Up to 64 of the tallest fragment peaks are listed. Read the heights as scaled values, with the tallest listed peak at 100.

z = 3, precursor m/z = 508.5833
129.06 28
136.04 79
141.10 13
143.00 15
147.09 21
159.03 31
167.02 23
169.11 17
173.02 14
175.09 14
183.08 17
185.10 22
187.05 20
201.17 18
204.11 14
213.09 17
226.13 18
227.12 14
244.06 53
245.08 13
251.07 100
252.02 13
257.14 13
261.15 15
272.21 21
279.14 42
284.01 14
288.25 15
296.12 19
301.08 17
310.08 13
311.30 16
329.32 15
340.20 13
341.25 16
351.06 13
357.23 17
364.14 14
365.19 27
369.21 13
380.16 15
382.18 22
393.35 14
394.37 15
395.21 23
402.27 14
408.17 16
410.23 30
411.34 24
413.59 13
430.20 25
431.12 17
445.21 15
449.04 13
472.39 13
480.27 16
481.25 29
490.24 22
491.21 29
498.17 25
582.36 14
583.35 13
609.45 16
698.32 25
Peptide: SVNEILGLAESS[Phospho]PK - 85%; else SVNEILGLAES[Phospho]SPK - 15%
The peaks do not settle the modification site.
Elemental formula: C62H107N16O26P | Intensity explained: 24% | From protein: Caspase activity and apoptosis inhibitor 1 (Caap1, Q8VDY9) | Location: 296-309 | Order taken from the database: S1-V2, L6-L8, A9-E10, S11-S12
Interpreted peaks, taking the likeliest candidate:
y1	147.09
y2	244.06
y4	498.17
y6	698.32
y9++	491.21
b2	187.05
b3	301.08
b4	430.20
y1-H2O	129.06
y2-H2O	226.13
b2-H2O	169.11
a2	159.03
b7++ or y7-H3PO4++	357.23

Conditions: The sample under study is from Mus musculus. The peptides were measured on Orbitrap Fusion Lumos. Fragment tolerance: 0.5 m/z.